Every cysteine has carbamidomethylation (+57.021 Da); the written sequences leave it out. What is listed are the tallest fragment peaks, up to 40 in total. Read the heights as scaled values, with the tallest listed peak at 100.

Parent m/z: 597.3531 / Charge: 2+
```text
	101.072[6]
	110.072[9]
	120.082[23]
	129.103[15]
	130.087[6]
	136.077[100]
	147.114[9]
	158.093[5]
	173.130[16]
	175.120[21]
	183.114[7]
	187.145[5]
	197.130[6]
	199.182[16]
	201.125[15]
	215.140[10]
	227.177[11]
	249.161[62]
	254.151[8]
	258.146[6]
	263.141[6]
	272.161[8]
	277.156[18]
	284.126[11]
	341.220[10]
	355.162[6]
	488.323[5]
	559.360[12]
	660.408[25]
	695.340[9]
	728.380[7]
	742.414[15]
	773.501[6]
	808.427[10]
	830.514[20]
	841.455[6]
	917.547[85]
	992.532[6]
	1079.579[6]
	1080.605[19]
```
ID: IYSGLTASLLR [99%]
PTMs: none | Elemental formula: C54H92N14O16 | Precursor mass error: +8.4 ppm | Matched intensity: 75% | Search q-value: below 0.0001 | Species: Candida albicans | Residues whose order the peaks leave open: S8-L10
Fragment ions: 136.077 (Imm-Y); 158.093 (y1-NH3); 173.130 (int(SL-CO)); 175.120 (y1); 183.114 (int(SL-H2O)); 187.145 (int(LT-CO)); 197.130 (int(LT-H2O)); 199.182 (int(LL-CO)); 201.125 (int(SL)); 215.140 (int(LT)); 227.177 (int(LL)); 249.161 (a2); 254.151 (int(GLT-H2O)); 258.146 (int(SGL)); 272.161 (int(GLT)); 277.156 (b2); 488.323 (y4); 559.360 (y5); 660.408 (y6); 773.501 (y7); 830.514 (y8); 917.547 (y9); 1080.605 (y10)

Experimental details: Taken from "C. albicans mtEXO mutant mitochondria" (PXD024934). Sample source (organism): Candida albicans. Conditions of this sample: material: isolated mitochondria; extract: FASP trypsin digest. Proteolytic enzyme: trypsin. Spectra were recorded on LTQ Orbitrap Elite using HCD fragmentation.